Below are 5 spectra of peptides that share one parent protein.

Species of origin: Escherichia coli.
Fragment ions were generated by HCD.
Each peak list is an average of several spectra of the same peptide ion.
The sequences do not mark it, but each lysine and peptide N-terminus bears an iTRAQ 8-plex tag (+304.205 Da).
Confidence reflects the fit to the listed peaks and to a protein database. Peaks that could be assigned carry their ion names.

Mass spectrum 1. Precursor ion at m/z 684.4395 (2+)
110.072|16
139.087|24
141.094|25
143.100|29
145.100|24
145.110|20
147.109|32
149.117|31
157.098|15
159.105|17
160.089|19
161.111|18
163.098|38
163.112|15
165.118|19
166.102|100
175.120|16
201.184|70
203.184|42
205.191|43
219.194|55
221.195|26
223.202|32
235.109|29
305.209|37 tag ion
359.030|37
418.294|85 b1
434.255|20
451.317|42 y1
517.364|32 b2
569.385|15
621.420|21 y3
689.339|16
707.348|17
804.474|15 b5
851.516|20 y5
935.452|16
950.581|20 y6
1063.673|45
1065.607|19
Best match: LVTEGLK
Assignment confidence: 0.99

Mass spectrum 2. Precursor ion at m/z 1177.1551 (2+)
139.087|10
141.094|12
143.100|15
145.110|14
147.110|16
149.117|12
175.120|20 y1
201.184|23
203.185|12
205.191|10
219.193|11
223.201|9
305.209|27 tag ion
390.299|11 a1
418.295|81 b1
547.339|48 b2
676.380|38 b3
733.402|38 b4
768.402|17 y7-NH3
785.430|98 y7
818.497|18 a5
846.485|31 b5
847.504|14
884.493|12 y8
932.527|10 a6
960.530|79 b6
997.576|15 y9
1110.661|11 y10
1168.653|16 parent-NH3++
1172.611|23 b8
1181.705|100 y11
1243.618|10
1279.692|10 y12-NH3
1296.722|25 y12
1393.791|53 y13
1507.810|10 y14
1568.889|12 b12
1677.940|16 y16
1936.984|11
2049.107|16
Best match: LEEGLNPN(+0.98)AILVPQQGVTR
Assignment confidence: 0.99

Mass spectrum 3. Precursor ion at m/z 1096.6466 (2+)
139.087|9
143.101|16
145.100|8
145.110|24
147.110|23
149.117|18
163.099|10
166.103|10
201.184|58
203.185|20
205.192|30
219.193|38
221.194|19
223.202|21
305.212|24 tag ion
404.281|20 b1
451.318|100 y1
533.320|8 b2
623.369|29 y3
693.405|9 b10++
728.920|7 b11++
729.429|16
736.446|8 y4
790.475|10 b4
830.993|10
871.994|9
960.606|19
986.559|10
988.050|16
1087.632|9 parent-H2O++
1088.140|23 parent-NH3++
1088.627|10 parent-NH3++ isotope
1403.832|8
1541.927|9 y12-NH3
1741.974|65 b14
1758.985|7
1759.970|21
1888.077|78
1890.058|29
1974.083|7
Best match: VETRPIVASQAIGDK
Assignment confidence: 0.99

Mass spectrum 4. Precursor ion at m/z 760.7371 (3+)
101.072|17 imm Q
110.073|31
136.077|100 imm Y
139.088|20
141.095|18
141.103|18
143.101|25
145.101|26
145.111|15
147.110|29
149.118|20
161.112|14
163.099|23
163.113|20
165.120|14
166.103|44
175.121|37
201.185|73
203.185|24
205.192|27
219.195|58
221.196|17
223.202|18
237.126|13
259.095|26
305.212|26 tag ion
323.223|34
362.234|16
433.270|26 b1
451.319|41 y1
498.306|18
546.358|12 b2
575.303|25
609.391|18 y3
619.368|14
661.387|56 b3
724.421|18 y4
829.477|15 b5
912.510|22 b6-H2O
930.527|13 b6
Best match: QIDPATYQATYDSAK
Assignment confidence: 0.99

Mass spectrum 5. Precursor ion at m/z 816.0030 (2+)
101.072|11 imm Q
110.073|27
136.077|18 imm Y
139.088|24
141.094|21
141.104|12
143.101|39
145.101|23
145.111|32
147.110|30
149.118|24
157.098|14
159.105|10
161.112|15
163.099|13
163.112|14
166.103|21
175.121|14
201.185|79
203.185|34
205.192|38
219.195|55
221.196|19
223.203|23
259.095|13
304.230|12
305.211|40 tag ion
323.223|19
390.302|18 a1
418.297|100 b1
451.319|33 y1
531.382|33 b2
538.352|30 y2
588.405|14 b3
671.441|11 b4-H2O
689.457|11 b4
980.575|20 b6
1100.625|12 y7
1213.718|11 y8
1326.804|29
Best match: LLGTQYISK
Assignment confidence: 0.99

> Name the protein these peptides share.
Multidrug efflux pump subunit AcrA (acrA, P0AE06).

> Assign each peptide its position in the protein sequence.
QIDPATYQATYDSAK (95-109), LLGTQYISK (132-140), LEEGLNPNAILVPQQGVTR (297-315), VETRPIVASQAIGDK (332-346), LVTEGLK (348-354).

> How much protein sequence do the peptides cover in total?
65 out of 397 residues (16%).